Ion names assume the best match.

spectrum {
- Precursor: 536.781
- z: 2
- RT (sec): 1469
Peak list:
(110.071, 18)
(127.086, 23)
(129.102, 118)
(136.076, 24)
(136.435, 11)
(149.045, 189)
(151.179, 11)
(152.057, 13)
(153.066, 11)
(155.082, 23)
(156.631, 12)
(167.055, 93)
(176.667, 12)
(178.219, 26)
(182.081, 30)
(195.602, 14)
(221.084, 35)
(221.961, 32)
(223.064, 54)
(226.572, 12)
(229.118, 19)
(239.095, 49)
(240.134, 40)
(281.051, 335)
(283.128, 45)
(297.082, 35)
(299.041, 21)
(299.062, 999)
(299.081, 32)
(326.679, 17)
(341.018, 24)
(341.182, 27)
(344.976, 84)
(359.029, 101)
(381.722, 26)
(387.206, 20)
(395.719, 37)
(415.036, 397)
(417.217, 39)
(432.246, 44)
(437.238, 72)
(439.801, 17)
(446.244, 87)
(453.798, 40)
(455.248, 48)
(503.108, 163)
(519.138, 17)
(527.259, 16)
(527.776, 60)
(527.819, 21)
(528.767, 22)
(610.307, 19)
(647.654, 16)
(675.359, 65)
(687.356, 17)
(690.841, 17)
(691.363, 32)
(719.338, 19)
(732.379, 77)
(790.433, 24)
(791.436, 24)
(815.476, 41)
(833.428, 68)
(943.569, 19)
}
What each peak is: 182.081 -> y1, 283.128 -> y2, 675.359 -> y5, 732.379 -> y6, 833.428 -> y7, 417.217 -> y7²⁺, 240.134 -> b2, 341.182 -> b3, 691.363 -> b6, 790.433 -> b7, 395.719 -> b7²⁺, 446.244 -> b8²⁺, 387.206 -> b7-NH3²⁺, 437.238 -> b8-H2O²⁺, 527.776 -> parent-H2O²⁺, 110.071 -> Imm-H, 136.076 -> Imm-Y, 791.436 -> b7 M+1
Leading candidate: [-17.0265]-QKTGHRVTY, high, 99%
Mods: cyclisation to pyroglutamate on the N-terminus; Calculated mass: 1071.5461 Da; Share of listed intensity explained: 19%; Bonds covered: 6 of 8; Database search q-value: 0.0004; Source protein: Ubiquitin carboxyl-terminal hydrolase 47 (USP47, Q96K76); Residues: 1344-1352; Organism: Homo sapiens; Observed mass: 1071.547 Da; Residues whose order the peaks leave open: Q1-K2, H5-R6

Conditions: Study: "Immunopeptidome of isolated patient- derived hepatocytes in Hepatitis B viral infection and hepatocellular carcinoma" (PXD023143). The sample was obtained from Homo sapiens. The sample: extract: HLA-I bound peptides (immunoprecipitation). Protease treatment was omitted before the peptides were measured. The spectra come from Orbitrap Fusion Lumos, and fragmentation was by HCD.